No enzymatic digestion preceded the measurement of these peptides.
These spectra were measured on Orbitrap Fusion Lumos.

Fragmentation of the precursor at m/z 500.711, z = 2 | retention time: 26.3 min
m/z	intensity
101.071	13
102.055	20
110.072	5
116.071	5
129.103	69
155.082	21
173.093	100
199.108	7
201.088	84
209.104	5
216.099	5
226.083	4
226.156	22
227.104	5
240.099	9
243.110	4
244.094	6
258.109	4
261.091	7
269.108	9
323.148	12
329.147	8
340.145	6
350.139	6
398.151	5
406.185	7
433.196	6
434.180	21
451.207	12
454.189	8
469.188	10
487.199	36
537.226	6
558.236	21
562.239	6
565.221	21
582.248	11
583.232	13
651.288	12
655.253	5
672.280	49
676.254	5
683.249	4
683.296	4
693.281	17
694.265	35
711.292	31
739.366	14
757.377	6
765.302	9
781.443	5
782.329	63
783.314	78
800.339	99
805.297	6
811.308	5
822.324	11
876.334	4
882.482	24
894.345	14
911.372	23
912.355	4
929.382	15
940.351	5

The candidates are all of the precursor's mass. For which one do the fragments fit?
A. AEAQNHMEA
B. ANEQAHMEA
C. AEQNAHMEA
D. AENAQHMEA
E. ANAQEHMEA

C fits best. Tally of matched b and y ions: 8 for A, 7 for B, 11 for C, 8 for D and 6 for E.

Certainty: firm
Fragment annotation: 350.139 y3, 487.199 y4, 558.236 y5, 672.280 y6, 800.339 y7, 929.382 y8, 201.088 b2, 329.147 b3, 651.288 b6, 782.329 b7, 911.372 b8, 469.188 y4-H2O, 655.253 y6-NH3, 783.314 y7-NH3, 912.355 y8-NH3, 765.302 b7-NH3, 894.345 b8-NH3, 173.093 a2, 209.104 int AH, 240.099 int EQ-H2O, 243.110 int QN, 258.109 int EQ, 261.091 int ME, 269.108 int HM, 323.148 int NAH, 340.145 int AHM, 398.151 int HME, 451.207 int QNAH, 454.189 int NAHM, 101.071 Q immonium, 102.055 E immonium, 110.072 H immonium